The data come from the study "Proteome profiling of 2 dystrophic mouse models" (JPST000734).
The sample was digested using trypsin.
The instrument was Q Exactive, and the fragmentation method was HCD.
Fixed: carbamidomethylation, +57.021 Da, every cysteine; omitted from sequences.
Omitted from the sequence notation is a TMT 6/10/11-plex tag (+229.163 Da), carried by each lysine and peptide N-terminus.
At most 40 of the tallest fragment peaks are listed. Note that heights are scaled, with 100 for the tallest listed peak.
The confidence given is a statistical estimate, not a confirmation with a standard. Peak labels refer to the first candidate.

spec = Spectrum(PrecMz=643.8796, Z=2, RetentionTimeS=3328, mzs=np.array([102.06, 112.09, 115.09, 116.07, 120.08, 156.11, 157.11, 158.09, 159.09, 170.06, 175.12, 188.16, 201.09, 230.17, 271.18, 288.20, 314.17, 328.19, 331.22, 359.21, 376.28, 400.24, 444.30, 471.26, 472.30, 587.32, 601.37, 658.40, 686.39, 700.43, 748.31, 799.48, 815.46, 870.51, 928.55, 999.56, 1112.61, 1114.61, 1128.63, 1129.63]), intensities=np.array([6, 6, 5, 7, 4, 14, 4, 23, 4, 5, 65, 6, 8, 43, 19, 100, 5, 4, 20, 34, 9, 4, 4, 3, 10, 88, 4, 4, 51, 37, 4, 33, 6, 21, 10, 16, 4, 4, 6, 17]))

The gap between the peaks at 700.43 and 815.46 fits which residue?
The difference is 115.03, which corresponds to aspartate (D), residue mass 115.03.

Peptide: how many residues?
Length: 9 residues.

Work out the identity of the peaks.
m/z 175.12: y1 +R
m/z 288.20: y2 +L
m/z 601.37: y5 +LAE
m/z 700.43: y6 +V
m/z 815.46: y7 +D
m/z 928.55: y8 +L
m/z 359.21: b1 +E
m/z 472.30: b2 +L
m/z 587.32: b3 +D
m/z 686.39: b4 +V
m/z 799.48: b5 +L
m/z 870.51: b6 +A
m/z 999.56: b7 +E
m/z 157.11: y1-H2O
m/z 158.09: y1-NH3
m/z 271.18: y2-NH3
m/z 471.26: y4-NH3
m/z 331.22: a1
m/z 444.30: a2
m/z 658.40: a4
m/z 201.09: int AE
m/z 314.17: int LAE
m/z 328.19: int LDV
m/z 102.06: imm. E
m/z 112.09: imm. R-NH3
m/z 230.17: intact tag

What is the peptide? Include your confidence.
ELDVLAELR [0.99]

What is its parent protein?
Golgb1 protein (Golgb1, B2RWW2), residues 756 to 764.

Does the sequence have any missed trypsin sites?
No.